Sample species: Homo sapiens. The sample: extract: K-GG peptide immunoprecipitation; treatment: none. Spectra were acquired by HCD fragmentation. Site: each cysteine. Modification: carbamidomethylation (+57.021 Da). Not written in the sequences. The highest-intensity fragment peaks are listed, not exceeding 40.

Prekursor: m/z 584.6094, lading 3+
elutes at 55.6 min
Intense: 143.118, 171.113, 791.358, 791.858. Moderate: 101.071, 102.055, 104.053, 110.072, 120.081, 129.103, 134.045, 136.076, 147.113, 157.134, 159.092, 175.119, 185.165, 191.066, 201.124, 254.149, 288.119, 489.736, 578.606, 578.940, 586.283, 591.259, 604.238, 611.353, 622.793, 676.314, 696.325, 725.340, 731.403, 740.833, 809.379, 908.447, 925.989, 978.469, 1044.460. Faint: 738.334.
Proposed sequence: GLTEGLHGFHVHEFGD [0.99]
Chemical formula: C79H110N22O24
Precursor mass error: +0.0 ppm
Matched intensity: 62%
Neutral mass: 1750.806 Da
Order taken from the database: G1-L2, G5-L6, G8-V11, H12-F14
Fragment ions:
- y1, 134.05
- y2, 191.07
- y5, 604.24
- y9, 1044.46
- y10²⁺, 591.26
- y12²⁺, 676.31
- y13²⁺, 740.83
- y14²⁺, 791.36
- b2, 171.11
- b3-H2O, 254.15
- a2, 143.12
- p-H2O³⁺, 578.61
- p-NH3³⁺, 578.94
- int(TEG), 288.12
- immonium E, 102.06
- immonium H, 110.07
- immonium F, 120.08
- y14²⁺ isotope, 791.86